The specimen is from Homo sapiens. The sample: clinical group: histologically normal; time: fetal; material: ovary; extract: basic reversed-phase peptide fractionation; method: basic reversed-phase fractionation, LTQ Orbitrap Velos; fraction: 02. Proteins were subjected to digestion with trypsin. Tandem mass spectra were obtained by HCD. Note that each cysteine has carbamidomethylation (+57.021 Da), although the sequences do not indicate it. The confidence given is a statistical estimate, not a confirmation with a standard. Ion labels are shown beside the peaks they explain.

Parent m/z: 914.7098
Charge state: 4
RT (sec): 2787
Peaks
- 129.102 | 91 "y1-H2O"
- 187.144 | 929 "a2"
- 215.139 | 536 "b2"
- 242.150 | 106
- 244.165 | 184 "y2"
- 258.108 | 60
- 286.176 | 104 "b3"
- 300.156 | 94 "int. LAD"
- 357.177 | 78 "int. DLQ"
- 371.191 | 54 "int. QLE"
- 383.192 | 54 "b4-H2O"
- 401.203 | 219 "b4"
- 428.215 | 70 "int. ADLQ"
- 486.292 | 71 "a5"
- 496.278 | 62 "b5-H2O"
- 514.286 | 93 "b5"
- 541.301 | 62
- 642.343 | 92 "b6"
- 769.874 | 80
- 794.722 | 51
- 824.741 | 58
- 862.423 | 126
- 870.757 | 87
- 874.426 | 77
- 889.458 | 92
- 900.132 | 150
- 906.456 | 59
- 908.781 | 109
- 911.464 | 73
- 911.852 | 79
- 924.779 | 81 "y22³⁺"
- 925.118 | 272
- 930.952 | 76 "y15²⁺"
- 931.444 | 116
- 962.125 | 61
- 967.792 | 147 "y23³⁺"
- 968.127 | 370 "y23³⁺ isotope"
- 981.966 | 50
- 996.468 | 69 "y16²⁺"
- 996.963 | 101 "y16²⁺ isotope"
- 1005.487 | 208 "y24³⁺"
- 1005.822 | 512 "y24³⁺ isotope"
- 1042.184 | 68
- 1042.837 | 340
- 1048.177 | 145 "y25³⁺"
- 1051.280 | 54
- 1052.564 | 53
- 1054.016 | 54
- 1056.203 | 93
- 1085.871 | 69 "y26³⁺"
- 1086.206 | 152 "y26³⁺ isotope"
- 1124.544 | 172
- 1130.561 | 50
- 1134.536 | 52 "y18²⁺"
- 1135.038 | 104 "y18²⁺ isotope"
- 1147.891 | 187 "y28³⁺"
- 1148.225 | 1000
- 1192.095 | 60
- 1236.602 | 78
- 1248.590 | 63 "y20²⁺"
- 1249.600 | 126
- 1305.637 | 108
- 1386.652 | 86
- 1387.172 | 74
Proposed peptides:
1. TLADLQLEYLDLYLMHWPYAFERGDNPFPK [probable]
Modified residues: none
Calculated mass: 3654.7857 Da
Explained intensity: 55%
Residues whose order the peaks leave open: T1-L2, Y9-L10, D11-L12, Y13-L14, H16-F28, P29-K30